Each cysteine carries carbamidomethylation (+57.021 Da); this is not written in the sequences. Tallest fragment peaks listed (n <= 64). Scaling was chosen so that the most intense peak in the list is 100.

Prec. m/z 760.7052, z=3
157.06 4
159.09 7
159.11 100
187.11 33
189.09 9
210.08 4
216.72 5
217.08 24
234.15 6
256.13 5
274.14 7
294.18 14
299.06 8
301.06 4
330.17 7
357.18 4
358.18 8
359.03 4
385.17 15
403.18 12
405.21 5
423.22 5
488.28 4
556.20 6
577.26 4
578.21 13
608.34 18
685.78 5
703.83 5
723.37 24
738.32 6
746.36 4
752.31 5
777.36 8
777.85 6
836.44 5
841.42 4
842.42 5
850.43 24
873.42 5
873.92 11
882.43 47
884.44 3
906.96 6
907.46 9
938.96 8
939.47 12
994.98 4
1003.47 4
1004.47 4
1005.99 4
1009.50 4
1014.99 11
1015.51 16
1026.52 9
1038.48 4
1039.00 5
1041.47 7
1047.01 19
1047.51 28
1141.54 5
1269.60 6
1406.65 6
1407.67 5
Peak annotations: 294.18 -> y2, 423.22 -> y3, 608.34 -> y5, 777.85 -> y12++, 939.47 -> y15++, 1047.51 -> y17++, 187.11 -> b2, 274.14 -> b3, 403.18 -> b4, 405.21 -> y3-H2O, 1141.54 -> y9-NH3, 1269.60 -> y10-NH3, 1406.65 -> y11-NH3, 703.83 -> y11-NH3++, 873.92 -> y14-H2O++, 994.98 -> y16-H2O++, 1039.00 -> y17-NH3++, 256.13 -> b3-H2O, 385.17 -> b4-H2O, 159.11 -> a2, 189.09 -> SE-CO internal, 217.08 -> SE internal, 330.17 -> SEL internal, 159.09 -> imm(W)
Match: SVSELPIMHQDWLNGKEFK with a sodium ion in place of a proton (+21.982 Da); the site is not settled
Confidence: 40%
Alternative assignments: none
Neutral mass: 2279.094 Da

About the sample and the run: The sample material stems from Mus musculus. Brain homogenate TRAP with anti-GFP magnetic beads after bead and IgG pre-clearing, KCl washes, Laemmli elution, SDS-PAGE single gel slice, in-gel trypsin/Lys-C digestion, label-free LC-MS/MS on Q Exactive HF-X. The digestion used trypsin. Which fragmentation method? HCD.